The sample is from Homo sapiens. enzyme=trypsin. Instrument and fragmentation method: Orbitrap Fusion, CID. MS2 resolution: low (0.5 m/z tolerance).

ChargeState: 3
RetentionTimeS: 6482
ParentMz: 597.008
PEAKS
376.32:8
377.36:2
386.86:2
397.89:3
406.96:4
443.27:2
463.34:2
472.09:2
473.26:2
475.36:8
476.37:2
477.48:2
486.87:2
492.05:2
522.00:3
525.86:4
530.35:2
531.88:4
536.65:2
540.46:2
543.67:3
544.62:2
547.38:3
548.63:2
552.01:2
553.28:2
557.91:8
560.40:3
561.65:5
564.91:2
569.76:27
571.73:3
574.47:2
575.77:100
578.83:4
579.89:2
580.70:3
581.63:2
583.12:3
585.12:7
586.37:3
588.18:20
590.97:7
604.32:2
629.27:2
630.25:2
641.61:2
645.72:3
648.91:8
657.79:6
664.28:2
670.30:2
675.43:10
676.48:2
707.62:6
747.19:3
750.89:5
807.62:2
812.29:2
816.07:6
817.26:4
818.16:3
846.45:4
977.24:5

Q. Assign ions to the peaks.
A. 376.32 -> y1 +K[TMT6plex], 475.36 -> y2 +V, 675.43 -> y4 +SL, 846.45 -> b5, 657.79 -> b9²⁺, 377.36 -> y1 13C, 476.37 -> y2 13C, 676.48 -> y4 13C

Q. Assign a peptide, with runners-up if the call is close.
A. [TMT6plex]-M[Oxidation]IQEVMHSLVK[TMT6plex] (secure)

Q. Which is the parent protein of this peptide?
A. Exocyst complex component 2 (EXOC2, Q96KP1), residues 505 to 515.

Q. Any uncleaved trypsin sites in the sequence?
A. Count: 0.

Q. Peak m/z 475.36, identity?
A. The peak at m/z 475.36 belongs to y2, i.e. the last 2 residues (VK), charge 1+.